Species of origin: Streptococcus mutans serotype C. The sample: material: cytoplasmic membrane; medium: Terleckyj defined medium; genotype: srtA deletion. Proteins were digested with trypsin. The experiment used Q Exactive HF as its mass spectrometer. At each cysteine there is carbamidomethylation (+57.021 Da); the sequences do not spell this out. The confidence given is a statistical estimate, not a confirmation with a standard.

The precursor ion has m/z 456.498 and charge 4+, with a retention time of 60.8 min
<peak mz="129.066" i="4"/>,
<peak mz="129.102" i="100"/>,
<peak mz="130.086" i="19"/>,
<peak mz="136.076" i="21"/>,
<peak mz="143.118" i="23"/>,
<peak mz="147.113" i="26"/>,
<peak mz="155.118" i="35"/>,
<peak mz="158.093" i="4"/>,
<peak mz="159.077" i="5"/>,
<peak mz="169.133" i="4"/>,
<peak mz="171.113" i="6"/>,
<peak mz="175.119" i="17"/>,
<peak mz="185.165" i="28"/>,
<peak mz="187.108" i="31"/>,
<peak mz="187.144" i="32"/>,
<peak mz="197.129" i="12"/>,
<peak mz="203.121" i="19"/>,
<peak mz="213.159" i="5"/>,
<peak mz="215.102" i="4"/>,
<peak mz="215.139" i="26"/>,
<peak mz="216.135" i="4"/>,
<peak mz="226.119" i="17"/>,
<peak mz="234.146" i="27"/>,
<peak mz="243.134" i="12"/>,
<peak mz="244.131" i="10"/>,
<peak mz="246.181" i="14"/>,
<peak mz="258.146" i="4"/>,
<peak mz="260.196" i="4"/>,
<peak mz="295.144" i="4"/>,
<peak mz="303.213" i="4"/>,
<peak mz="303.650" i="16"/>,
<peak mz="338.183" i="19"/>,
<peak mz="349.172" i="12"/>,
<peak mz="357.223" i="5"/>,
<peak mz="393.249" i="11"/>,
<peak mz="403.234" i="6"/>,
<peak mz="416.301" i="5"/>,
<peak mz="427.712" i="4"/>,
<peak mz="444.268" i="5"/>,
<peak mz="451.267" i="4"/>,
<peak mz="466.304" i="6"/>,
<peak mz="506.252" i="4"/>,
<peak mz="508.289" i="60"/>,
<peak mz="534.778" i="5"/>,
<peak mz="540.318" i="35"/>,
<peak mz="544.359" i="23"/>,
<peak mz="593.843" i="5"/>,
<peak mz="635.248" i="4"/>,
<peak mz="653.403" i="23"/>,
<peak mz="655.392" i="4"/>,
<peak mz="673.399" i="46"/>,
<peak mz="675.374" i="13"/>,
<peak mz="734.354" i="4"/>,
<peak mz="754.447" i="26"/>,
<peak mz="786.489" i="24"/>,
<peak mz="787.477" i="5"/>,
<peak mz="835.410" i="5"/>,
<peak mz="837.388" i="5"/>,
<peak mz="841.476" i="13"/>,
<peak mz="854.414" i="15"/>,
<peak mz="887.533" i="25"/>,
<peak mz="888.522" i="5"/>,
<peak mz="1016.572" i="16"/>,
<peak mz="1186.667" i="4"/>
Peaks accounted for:
129.102	y1-H2O
130.086	y1-NH3
136.076	imm Y
147.113	y1
203.121	a2
303.213	y2
416.301	y3
444.268	y7²⁺
544.359	y4
593.843	y10²⁺
655.392	y5-H2O
673.399	y5
675.374	y11²⁺
786.489	y6
887.533	y7
1016.572	y8
1186.667	y10
Rank 1: VMDKYGIETLEQLRK - 0.99
Modifications: none; Chemical formula: C80H135N21O25S; Calculated monoisotopic mass: 1821.9659 Da; Share of listed intensity explained: 36%; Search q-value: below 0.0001; Protein: Dihydroorotate dehydrogenase (pyrD, A0AAX1K3T9); Protein's organism: Streptococcus mutans; Measured neutral mass: 1821.963 Da